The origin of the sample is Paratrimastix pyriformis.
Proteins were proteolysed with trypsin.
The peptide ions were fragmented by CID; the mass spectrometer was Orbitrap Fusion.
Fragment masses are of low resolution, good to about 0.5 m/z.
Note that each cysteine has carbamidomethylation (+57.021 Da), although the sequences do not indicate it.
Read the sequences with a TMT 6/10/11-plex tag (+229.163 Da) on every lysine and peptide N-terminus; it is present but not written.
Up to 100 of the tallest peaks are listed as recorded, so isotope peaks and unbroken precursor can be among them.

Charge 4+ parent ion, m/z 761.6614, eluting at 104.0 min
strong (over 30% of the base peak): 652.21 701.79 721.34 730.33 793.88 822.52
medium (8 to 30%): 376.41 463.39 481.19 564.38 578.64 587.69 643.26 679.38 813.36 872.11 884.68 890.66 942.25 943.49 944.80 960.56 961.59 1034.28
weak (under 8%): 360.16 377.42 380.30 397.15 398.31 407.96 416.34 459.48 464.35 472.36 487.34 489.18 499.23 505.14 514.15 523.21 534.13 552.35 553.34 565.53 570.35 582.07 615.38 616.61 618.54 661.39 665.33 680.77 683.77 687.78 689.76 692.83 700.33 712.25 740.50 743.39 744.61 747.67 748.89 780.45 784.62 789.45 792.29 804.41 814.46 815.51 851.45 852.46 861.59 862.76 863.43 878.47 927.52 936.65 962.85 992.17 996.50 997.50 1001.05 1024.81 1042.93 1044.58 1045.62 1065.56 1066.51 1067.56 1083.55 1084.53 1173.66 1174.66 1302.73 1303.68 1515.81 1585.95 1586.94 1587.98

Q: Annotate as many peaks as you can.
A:
ion	m/z
y1 +K	376.41
y2 +S	463.39
y3 +T	564.38
y4 +D	679.38
y7 +PAI	960.56
y12^2	730.33
b3 +SVA	487.34
b4 +Q	615.38
b5 +Q	743.39
b7 +AE	943.49
b13^2	793.88
y1 isotope	377.42
y2 isotope	464.35
y3 isotope	565.53

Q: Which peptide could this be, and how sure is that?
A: SVAQQAETEEVIAPQATTPAIDTSK, very high, 99%